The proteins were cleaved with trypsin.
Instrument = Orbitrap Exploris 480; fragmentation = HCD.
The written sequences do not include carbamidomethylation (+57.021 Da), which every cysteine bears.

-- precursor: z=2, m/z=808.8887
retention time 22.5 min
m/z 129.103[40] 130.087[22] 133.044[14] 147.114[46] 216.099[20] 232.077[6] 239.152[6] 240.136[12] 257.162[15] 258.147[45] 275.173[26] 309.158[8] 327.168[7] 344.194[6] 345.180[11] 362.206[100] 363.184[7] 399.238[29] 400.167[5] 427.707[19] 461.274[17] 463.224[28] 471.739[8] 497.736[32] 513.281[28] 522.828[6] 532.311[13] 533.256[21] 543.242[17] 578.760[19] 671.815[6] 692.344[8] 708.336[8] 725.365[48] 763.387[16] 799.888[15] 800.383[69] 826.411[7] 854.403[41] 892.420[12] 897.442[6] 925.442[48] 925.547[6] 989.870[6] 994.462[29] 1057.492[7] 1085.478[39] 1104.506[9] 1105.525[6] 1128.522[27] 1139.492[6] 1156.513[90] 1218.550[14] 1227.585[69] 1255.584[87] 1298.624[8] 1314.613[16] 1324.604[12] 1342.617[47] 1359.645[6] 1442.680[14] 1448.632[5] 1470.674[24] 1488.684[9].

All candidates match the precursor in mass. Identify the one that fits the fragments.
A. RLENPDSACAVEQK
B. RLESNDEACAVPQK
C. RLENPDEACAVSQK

RLENPDEACAVSQK, listed as C.

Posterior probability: 0.99
Marked peaks: y(1)-H2O = 129.10 | y(1)-NH3 = 130.09 | C(cam) immonium = 133.04 | y(1) = 147.11 | internal SQ = 216.10 | internal AC = 232.08 | y(2)-H2O = 257.16 | y(2)-NH3 = 258.15 | y(2) = 275.17 | y(3)-H2O = 344.19 | y(3)-NH3 = 345.18 | y(3) = 362.21 | b(3) = 399.24 | b(7)²⁺ = 427.71 | y(4) = 461.27 | b(8)²⁺ = 463.22 | b(4) = 513.28 | y(5) = 532.31 | b(9)²⁺ = 543.24 | b(10)²⁺ = 578.76 | b(12)²⁺ = 671.82 | y(6) = 692.34 | b(6)-NH3 = 708.34 | b(6) = 725.37 | y(7) = 763.39 | parent-H2O²⁺ = 799.89 | parent-NH3²⁺ = 800.38 | a(7) = 826.41 | b(7) = 854.40 | y(8) = 892.42 | b(8) = 925.44 | b(9) = 1085.48 | y(10) = 1104.51 | a(10) = 1128.52 | b(10)-NH3 = 1139.49 | b(10) = 1156.51 | y(11) = 1218.55 | a(11) = 1227.59 | b(11) = 1255.58 | a(12) = 1314.61 | b(12)-H2O = 1324.60 | b(12) = 1342.62 | y(13)-H2O = 1442.68 | b(13) = 1470.67